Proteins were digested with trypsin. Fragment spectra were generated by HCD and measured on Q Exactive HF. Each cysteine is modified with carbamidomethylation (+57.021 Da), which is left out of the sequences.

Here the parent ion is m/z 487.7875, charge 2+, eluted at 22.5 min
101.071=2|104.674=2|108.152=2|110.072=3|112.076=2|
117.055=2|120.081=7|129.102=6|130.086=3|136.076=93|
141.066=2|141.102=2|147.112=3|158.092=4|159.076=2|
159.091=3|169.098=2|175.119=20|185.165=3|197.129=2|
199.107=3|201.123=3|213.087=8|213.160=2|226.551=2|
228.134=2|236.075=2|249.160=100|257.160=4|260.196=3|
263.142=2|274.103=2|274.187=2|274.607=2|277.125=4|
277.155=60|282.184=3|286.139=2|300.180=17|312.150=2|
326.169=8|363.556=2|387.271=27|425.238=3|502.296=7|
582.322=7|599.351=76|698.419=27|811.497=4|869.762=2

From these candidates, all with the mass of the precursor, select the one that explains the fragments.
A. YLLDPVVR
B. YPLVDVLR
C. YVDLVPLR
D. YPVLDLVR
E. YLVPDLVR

E
b and y ions with a match: 5 for A, 4 for B, 3 for C, 5 for D and 9 for E.

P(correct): 99%
Assignments: immonium Y = 136.076; y1-NH3 = 158.092; y1 = 175.119; int LV-CO = 185.165; int VP = 197.129; int PD = 213.087; int LV = 213.160; a2 = 249.160; y2-NH3 = 257.160; y2 = 274.187; b2 = 277.155; y5^2 = 300.180; int PDL = 326.169; y3 = 387.271; int LVPD = 425.238; y4 = 502.296; y5-NH3 = 582.322; y5 = 599.351; y6 = 698.419; y7 = 811.497